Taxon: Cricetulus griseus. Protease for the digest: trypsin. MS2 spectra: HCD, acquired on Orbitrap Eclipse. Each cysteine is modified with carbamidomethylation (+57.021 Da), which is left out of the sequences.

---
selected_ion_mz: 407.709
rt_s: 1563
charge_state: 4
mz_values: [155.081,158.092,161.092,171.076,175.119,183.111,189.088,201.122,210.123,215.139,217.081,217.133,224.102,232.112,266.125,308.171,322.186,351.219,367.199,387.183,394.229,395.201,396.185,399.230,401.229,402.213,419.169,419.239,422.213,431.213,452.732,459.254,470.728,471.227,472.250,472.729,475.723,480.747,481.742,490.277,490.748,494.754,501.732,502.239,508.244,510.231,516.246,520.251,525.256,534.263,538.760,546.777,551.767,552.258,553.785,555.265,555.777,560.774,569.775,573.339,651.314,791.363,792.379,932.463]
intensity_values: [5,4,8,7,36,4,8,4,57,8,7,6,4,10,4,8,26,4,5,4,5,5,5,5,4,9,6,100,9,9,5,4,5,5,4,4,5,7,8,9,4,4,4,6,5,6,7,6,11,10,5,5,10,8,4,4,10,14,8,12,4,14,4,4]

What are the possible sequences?
1. VAHSDKPGSTSAAPFR: 99%

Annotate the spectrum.
155.08 int PG, 158.09 y1-NH3, 161.09 int ST-CO, 171.08 int ST-H2O, 175.12 y1, 189.09 int ST, 210.12 y3^2, 308.17 b3, 322.19 y2, 395.20 b4, 401.23 y3-H2O, 402.21 y3-NH3, 419.24 y3, 431.21 b9-H2O^2, 481.74 b10-H2O^2, 490.28 y4, 490.75 b10^2, 510.23 b5, 525.26 b11-H2O^2, 534.26 b11^2, 560.77 b12-H2O^2, 569.78 b12^2

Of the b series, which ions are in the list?
b3, b4, b5, b10, b11 and b12.

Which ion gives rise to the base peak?
The ion y3 gives the peak at m/z 419.239; it corresponds to the last 3 residues (PFR), charge 1+.

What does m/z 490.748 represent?
Identity of m/z 490.748: b10^2 - the first 10 residues (VAHSDKPGST), charge 2+.